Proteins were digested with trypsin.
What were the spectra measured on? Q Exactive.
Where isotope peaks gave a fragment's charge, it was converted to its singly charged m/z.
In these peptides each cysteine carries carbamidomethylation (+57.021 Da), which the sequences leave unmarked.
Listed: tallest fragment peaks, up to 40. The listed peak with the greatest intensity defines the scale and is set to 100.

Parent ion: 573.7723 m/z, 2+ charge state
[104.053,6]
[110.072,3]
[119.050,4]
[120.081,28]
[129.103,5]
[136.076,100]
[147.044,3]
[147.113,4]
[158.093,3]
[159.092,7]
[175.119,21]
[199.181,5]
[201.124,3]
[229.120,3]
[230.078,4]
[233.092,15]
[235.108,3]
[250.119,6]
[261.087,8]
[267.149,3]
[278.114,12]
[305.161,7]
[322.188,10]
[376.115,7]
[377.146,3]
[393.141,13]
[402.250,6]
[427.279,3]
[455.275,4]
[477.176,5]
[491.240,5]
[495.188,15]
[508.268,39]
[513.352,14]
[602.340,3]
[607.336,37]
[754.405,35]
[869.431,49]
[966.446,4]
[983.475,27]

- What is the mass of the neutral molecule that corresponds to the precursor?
  1145.530 Da, where the mass equals 2 times (m/z − 1.00728).

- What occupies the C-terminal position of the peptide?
  Arginine, i.e. R.

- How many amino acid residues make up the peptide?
  Number of residues: 8.

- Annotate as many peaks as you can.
  imm. F 120.081; imm. Y 136.076; y1-17 158.093; imm. W 159.092; y1 175.119; int(ND) 230.078; a2 250.119; b2-17 261.087; b2 278.114; y2-17 305.161; y2 322.188; b3-17 376.115; int(NDF) 377.146; b3 393.141; y3-17 491.240; y3 508.268; y4 607.336; y5 754.405; y6 869.431; y7-17 966.446; y7 983.475

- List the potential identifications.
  {"YNDFVWFR": 0.99}